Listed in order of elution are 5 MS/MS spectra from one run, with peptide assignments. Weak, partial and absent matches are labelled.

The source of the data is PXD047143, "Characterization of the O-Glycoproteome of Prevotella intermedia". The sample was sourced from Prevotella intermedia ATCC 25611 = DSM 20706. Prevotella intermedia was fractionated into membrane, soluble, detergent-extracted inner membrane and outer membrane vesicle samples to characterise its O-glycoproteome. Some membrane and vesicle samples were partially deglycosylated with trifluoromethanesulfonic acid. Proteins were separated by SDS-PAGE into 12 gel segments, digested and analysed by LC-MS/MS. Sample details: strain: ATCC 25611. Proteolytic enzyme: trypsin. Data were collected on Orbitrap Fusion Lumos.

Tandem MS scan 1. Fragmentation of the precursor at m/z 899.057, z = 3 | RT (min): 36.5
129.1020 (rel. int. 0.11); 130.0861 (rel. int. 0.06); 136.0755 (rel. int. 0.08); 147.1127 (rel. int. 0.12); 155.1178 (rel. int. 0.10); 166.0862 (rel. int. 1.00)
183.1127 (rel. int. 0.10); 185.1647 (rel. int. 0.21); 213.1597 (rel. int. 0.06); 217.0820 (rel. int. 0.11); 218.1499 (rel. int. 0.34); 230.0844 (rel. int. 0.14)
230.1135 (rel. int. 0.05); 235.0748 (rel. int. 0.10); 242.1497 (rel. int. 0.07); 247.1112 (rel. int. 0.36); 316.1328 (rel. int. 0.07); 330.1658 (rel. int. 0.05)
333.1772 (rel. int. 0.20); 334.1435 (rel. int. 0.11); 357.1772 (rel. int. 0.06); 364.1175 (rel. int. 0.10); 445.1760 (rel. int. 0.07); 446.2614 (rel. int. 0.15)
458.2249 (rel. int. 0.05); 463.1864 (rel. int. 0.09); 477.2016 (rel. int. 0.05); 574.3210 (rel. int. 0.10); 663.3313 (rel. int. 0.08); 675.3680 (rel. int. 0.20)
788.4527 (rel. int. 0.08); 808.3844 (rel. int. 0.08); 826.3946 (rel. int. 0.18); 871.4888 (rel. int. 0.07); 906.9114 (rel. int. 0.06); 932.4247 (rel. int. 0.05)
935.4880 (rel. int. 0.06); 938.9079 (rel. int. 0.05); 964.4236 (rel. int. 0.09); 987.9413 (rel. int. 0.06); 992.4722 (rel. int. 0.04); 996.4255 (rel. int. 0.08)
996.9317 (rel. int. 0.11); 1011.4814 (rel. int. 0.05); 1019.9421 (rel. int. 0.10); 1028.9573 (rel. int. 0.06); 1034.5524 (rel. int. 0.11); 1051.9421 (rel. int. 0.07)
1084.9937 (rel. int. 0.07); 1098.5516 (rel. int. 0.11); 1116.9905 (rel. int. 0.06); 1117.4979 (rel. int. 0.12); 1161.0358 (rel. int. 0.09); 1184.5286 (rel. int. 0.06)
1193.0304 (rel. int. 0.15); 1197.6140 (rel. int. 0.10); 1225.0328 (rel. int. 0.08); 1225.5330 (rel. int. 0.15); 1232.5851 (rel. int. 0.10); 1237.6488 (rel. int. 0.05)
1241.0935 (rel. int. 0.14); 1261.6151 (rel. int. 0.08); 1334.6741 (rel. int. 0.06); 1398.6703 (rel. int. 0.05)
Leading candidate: VM(+15.99)SELQDMDESHYYM(+31.99)ITQLDAK (prob. 50%); VM(+15.99)SELQDM(+31.99)DESHYYMITQLDAK (prob. 35%)
Interpreted peaks (top candidate):
129.1020: y1-H2O
130.0861: y1-NH3
136.0755: imm Y
147.1127: y1
183.1127: b2-CH4SO
218.1499: y2
247.1112: b2
316.1328: b3-H2O
330.1658: SEL internal
333.1772: y3
334.1435: b3
357.1772: LQD internal
364.1175: M(+15.99)SE internal
445.1760: b4-H2O
446.2614: y4
458.2249: SELQ internal
463.1864: b4
477.2016: M(+15.99)SEL internal
574.3210: y5
675.3680: y6
788.4527: y7
938.9079: y15(2+)
996.4255: y16(2+)
996.9317: y16(2+) isotope
1051.9421: y17-NH3(2+)
1116.9905: y18(2+)
1117.4979: y18(2+) isotope
1225.0328: y20(2+)
1225.5330: y20(2+) isotope

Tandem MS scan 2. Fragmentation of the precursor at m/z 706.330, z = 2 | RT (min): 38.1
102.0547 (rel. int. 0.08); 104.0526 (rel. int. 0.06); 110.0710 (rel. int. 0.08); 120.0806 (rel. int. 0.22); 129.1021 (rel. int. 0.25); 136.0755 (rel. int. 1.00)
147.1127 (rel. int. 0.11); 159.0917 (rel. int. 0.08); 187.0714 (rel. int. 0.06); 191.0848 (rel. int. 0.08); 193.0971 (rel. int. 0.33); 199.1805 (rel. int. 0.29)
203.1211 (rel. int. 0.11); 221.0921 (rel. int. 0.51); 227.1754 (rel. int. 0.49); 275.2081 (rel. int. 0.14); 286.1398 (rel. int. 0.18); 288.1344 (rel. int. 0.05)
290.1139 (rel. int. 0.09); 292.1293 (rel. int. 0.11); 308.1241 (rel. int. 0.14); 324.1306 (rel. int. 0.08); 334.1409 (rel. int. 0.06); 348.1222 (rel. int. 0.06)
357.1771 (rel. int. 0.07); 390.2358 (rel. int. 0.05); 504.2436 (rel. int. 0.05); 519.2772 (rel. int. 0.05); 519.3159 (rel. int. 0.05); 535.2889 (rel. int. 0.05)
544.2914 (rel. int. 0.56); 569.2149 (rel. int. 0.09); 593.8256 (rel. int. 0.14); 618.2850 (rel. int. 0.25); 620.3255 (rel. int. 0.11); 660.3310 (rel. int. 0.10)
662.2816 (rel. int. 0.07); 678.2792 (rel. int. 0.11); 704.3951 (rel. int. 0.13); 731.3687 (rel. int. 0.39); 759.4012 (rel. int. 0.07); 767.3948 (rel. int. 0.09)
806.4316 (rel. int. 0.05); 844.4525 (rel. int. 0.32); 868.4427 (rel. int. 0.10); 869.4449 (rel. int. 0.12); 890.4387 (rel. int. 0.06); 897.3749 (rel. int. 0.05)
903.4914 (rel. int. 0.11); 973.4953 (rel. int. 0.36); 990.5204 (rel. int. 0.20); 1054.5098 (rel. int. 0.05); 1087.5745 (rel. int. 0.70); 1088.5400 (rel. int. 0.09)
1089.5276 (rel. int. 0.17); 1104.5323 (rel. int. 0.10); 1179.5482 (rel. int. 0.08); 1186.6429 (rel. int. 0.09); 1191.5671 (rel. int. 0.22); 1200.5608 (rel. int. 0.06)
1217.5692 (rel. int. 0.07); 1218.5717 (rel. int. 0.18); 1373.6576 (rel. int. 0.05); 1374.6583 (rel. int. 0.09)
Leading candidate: GYSMEIINEGE(+14.02)R (prob. 45%); GYSMEIINE(+14.02)GER (prob. 40%)
Interpreted peaks (top candidate):
102.0547: imm E
104.0526: imm M
136.0755: imm Y
193.0971: a2
221.0921: b2
290.1139: b3-H2O
308.1241: b3
348.1222: SME internal
357.1771: INE internal
504.2436: y4
618.2850: y5
731.3687: y6
844.4525: y7
973.4953: y8
1104.5323: y9
1191.5671: y10

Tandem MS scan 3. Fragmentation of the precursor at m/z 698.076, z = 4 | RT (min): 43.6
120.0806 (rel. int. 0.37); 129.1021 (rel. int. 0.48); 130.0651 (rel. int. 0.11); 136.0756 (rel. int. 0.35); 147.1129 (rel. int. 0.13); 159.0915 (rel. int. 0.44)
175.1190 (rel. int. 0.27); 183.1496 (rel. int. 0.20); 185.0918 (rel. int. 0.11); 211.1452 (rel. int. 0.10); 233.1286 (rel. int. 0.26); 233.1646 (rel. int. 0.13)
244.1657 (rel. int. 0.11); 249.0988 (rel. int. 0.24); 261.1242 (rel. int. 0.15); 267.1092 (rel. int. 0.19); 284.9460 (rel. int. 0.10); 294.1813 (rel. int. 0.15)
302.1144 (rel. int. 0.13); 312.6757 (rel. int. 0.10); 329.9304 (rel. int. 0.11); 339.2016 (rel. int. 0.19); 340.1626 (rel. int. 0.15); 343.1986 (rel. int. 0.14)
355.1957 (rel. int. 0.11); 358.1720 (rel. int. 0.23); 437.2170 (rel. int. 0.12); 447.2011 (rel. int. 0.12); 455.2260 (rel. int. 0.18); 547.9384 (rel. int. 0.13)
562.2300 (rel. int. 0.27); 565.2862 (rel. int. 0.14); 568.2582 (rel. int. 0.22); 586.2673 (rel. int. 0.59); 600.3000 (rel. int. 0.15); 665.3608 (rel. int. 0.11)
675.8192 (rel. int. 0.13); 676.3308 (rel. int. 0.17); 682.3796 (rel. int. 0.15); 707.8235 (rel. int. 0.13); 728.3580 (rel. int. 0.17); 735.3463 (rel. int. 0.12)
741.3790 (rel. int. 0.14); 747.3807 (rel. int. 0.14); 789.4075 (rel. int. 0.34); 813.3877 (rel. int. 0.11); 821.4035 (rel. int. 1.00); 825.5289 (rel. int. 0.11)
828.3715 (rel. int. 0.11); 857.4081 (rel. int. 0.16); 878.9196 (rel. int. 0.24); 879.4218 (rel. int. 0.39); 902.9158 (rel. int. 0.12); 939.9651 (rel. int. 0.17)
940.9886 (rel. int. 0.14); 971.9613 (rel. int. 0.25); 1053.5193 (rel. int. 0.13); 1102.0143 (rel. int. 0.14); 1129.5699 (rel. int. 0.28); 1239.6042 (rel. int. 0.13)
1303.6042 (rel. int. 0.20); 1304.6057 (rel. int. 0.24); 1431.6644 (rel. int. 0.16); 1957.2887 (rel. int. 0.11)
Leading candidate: QGTAPMPYWDPLQWM(+15.99)IEQC(+57.02)HKR as its M+1 isotope (prob. 70%); QGTAPMPYWDPLQW(+15.99)MIEQC(+57.02)HKR as its M+1 isotope (prob. 25%)
Interpreted peaks (top candidate):
136.0756: imm Y
159.0915: imm W
175.1190: y1
183.1496: PL-CO internal
211.1452: PL internal
233.1286: PY-CO internal
261.1242: PY internal
302.1144: WD internal
339.2016: PLQ internal
340.1626: b4-H2O
358.1720: b4
437.2170: b5-H2O
447.2011: PYW internal
455.2260: b5
547.9384: y12(3+)
562.2300: PYWD internal
568.2582: b6-H2O
586.2673: b6
600.3000: y4
707.8235: y10-NH3(2+)
728.3580: y5
789.4075: y12-CH4SO(2+)
821.4035: y12(2+)
828.3715: b8-H2O
857.4081: y6
878.9196: y13(2+)
879.4218: y13(2+) isotope
971.9613: y14(2+)
1102.0143: y16(2+)
1239.6042: y9-CH4SO
1303.6042: y9
1304.6057: y9 isotope
1431.6644: y10

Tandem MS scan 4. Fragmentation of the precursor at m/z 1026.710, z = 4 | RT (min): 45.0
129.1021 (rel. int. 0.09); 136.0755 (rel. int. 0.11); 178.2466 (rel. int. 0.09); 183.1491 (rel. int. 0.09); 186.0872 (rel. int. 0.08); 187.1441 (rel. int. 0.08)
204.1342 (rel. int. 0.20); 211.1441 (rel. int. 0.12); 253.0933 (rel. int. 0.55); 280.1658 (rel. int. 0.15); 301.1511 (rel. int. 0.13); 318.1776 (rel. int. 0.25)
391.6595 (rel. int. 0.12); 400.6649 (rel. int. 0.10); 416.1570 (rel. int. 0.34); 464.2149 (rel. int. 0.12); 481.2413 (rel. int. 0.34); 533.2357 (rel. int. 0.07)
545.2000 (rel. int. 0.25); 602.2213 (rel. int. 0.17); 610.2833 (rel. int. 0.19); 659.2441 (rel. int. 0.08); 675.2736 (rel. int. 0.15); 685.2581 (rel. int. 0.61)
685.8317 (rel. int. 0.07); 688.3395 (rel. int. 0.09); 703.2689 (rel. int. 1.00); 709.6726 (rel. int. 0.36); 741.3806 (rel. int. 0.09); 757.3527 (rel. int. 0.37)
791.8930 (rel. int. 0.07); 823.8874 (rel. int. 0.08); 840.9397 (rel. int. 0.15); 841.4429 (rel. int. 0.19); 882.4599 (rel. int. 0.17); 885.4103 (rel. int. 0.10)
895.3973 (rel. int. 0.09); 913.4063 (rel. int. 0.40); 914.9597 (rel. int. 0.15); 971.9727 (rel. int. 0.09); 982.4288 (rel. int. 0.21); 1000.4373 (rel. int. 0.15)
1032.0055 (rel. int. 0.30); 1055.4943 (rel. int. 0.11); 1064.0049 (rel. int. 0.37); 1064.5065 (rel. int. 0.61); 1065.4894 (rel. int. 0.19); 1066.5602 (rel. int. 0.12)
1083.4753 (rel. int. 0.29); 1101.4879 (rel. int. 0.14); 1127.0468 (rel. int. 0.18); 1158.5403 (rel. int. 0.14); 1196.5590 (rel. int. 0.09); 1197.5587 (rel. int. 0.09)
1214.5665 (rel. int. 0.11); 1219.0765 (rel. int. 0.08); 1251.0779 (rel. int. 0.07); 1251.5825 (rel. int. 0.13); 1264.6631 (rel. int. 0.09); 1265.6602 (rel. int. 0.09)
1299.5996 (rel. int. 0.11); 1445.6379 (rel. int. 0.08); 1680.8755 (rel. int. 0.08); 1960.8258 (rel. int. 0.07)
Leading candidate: DHYEGTPLSTLNDC(+57.02)GQGNW(+15.99)DM(+15.99)PYRPTPLVFEYNGK (prob. 70%)
Interpreted peaks:
129.1021: y1-H2O
136.0755: imm Y
183.1491: PL-CO internal
186.0872: GQ internal
204.1342: y2
211.1441: PL internal
253.0933: b2
301.1511: y3-NH3
318.1776: y3
391.6595: b7-H2O(2+)
400.6649: b7(2+)
416.1570: b3
464.2149: y4-NH3
481.2413: y4
545.2000: b4
602.2213: b5
610.2833: y5
675.2736: a6
685.2581: b6-H2O
703.2689: b6
757.3527: y6
840.9397: y14(2+)
841.4429: y14(2+) isotope
885.4103: a8
895.3973: b8-H2O
913.4063: b8
971.9727: y16(2+)
982.4288: b9-H2O
1000.4373: b9
1064.0049: y17-H2O(2+)
1064.5065: y17-NH3(2+)
1066.5602: y9
1083.4753: b28(3+)
1101.4879: b10
1158.5403: y19(2+)
1196.5590: b11-H2O
1197.5587: b11-H2O isotope
1214.5665: b11
1219.0765: y21-CH4SO(2+)
1251.0779: y21(2+)
1251.5825: y21(2+) isotope
1264.6631: y11
1265.6602: y11 isotope
1445.6379: y24(2+)
1680.8755: y14

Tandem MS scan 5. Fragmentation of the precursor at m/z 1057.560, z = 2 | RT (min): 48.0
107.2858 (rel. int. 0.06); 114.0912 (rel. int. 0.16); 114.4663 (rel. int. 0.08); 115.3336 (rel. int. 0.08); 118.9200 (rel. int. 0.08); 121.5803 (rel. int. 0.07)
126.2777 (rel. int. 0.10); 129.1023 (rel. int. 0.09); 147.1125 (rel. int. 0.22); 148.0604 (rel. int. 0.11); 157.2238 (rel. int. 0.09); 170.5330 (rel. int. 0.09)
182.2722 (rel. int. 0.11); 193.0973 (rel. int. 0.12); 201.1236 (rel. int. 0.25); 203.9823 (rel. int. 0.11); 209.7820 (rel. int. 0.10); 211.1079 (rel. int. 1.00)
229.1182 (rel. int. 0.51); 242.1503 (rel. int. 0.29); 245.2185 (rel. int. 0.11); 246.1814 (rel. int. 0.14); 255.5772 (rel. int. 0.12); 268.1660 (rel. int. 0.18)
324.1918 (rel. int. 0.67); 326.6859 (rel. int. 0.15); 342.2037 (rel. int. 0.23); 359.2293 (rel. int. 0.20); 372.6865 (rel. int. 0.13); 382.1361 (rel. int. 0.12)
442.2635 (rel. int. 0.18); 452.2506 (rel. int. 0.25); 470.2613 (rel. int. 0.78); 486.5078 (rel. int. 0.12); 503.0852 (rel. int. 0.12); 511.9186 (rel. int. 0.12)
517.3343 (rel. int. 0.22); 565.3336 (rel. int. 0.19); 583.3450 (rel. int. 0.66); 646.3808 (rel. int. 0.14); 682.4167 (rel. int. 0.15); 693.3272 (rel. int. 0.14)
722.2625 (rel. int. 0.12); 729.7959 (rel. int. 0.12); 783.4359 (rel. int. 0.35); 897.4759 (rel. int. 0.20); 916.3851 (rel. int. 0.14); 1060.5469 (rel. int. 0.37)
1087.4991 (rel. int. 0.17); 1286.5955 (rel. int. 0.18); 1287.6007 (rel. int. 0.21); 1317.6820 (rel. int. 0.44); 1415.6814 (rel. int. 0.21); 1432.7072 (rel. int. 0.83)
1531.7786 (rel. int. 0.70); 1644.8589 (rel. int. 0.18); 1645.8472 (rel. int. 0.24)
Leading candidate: (+42.01)-VSLQLVDGSIYNHEGTIVK (prob. 85%)
Bonds covered: 13 of 18; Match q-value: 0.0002
Interpreted peaks:
114.0912: a1
129.1023: y1-H2O
147.1125: y1
201.1236: a2
211.1079: b2-H2O
229.1182: b2
242.1503: LQ internal
246.1814: y2
324.1918: b3-H2O
342.2037: b3
442.2635: a4
452.2506: b4-H2O
470.2613: b4
517.3343: y5
565.3336: b5-H2O
583.3450: b5
646.3808: y6
682.4167: b6
783.4359: y7
897.4759: y8
1060.5469: y9
1317.6820: y12
1415.6814: y13-NH3
1432.7072: y13
1531.7786: y14
1644.8589: y15